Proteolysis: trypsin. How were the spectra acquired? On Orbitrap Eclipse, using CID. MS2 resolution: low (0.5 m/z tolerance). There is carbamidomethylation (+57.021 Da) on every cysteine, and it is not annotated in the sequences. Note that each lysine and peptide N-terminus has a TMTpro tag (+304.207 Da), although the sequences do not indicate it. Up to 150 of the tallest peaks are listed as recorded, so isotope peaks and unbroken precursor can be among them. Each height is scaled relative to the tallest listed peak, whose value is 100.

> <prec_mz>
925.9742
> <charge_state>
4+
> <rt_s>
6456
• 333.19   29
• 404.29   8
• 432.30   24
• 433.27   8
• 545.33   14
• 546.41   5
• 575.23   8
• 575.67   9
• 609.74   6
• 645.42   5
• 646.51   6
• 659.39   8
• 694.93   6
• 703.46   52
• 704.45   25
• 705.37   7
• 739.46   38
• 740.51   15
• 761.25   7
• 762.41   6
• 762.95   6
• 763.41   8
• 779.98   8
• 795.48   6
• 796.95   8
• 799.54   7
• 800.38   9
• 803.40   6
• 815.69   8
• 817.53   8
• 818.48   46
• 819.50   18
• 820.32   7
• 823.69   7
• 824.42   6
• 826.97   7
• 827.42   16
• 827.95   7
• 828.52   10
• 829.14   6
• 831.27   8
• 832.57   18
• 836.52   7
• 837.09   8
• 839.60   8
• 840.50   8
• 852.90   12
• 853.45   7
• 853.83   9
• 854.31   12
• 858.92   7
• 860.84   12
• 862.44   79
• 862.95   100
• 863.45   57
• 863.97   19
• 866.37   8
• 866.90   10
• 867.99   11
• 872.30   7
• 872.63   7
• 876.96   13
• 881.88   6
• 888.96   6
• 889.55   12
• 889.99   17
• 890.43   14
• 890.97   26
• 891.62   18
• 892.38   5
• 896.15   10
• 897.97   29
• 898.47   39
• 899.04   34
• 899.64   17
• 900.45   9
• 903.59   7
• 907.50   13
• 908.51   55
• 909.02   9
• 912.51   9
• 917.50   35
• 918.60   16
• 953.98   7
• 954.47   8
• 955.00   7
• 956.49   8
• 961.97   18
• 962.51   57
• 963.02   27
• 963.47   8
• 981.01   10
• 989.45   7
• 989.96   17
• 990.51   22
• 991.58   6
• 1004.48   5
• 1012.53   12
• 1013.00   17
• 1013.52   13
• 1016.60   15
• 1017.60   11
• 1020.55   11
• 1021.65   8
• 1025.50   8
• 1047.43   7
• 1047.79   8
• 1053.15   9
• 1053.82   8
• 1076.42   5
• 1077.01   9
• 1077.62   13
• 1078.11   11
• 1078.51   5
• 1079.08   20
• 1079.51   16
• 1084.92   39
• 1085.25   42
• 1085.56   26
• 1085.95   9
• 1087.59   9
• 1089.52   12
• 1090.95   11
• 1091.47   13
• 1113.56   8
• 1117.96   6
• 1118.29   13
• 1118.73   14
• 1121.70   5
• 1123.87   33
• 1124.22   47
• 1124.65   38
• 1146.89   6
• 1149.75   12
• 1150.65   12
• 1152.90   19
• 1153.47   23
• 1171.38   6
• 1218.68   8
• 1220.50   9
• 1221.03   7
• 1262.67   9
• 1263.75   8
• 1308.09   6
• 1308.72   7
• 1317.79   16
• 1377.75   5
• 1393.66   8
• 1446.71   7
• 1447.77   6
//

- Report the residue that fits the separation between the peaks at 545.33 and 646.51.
  Observed 101.18, residue mass 101.05, matched to threonine (T).

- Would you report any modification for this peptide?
  Yes. To report: oxidation on M11.

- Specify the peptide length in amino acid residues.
  The peptide has 33 residues.

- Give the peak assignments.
  333.19: y3 +SAR; 432.30: y4 +V; 545.33: y5 +L; 646.51: y6 +T; 703.46: y7 +G; 818.48: y8 +D; 917.50: y9 +V; 1016.60: y10 +V; 1087.59: y11 +A; 839.60: y16^2; 889.99: y17^2 +T; 954.47: y19^2 +GA; 989.45: y20^2 +A; 1025.50: y21^2 +A; 404.29: b1 +V; 739.46: b4 +TAY; 836.52: b5 +P; 907.50: b6 +A; 1020.55: b7 +L; 1149.75: b8 +E; 1262.67: b9 +L; 1377.75: b10 +D; 862.44: b13^2 +M(+15.99)QA; 961.97: b16^2 +AGA; 1013.00: b17^2 +T; 889.55: b6-H2O; 1121.70: a8; 433.27: y4 iso1; 546.41: y5 iso1; 704.45: y7 iso1; 740.51: b4 iso1; 819.50: y8 iso1; 918.60: y9 iso1; 1017.60: y10 iso1; 1021.65: b7 iso1; 1263.75: b9 iso1

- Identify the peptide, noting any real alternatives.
  VTAYPALELDM(+15.99)QAAGATFQDAEAVVDGTLVSAR (99%)

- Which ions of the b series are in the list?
  b1, b4, b5, b6, b7, b8, b9, b10, b13, b16 and b17.

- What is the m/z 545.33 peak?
  Peak m/z 545.33 -> y5: the last 5 residues (LVSAR), charge 1+.

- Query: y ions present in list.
  y3, y4, y5, y6, y7, y8, y9, y10, y11, y16, y17, y19, y20 and y21.

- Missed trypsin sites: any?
  Zero.